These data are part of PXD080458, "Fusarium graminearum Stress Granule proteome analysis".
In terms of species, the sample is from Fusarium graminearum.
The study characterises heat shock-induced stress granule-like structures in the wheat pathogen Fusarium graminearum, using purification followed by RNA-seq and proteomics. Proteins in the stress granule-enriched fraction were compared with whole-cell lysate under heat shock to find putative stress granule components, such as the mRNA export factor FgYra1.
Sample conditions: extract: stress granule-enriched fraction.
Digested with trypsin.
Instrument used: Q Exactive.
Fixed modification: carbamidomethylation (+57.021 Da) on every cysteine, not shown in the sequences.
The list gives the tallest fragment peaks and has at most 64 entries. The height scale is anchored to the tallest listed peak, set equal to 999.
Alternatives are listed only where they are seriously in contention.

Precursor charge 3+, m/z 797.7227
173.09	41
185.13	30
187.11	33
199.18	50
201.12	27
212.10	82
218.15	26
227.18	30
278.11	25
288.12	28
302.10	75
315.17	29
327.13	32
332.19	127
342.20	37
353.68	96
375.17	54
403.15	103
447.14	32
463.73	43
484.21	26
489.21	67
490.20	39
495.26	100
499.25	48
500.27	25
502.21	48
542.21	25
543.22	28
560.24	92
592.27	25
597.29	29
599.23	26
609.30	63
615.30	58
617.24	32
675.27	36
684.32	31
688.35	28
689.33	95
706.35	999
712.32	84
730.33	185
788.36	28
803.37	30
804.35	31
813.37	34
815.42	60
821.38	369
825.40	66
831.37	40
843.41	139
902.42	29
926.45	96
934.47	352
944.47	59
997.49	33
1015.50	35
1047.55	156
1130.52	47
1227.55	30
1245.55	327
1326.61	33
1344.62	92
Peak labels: 218.15 -> y2 +AK | 332.19 -> y3 +N | 495.26 -> y4 +Y | 609.30 -> y5 +N | 706.35 -> y6 +P | 353.68 -> y6++ | 821.38 -> y7 +D | 934.47 -> y8 +L | 1047.55 -> y9 +I | 500.27 -> b5 | 615.30 -> b6 +D | 730.33 -> b7 +D | 843.41 -> b8 +I | 1015.50 -> b10 +TA | 1130.52 -> b11 +D | 1245.55 -> b12 +D | 1344.62 -> b13 +V | 201.12 -> y2-NH3 | 315.17 -> y3-NH3 | 592.27 -> y5-NH3 | 689.33 -> y6-NH3 | 803.37 -> y7-H2O | 804.35 -> y7-NH3 | 597.29 -> b6-H2O | 712.32 -> b7-H2O | 825.40 -> b8-H2O | 926.45 -> b9-H2O | 997.49 -> b10-H2O | 1227.55 -> b12-H2O | 1326.61 -> b13-H2O | 815.42 -> a8 | 173.09 -> internal TA | 199.18 -> internal IL-CO | 212.10 -> internal PN | 227.18 -> internal IL | 278.11 -> internal NY | 288.12 -> internal TAD | 302.10 -> internal ADD | 327.13 -> internal DPN | 342.20 -> internal ILD | 375.17 -> internal PNY | 403.15 -> internal TADD | 447.14 -> internal SEDD | 489.21 -> internal PNYN | 490.20 -> internal DPNY
Leading candidate: IGLSEDDITADDVILDPNYNAK, 99%
Precursor mass error: -1.1 ppm
Share of listed intensity explained: 86%
Cleavages seen: 15 of 21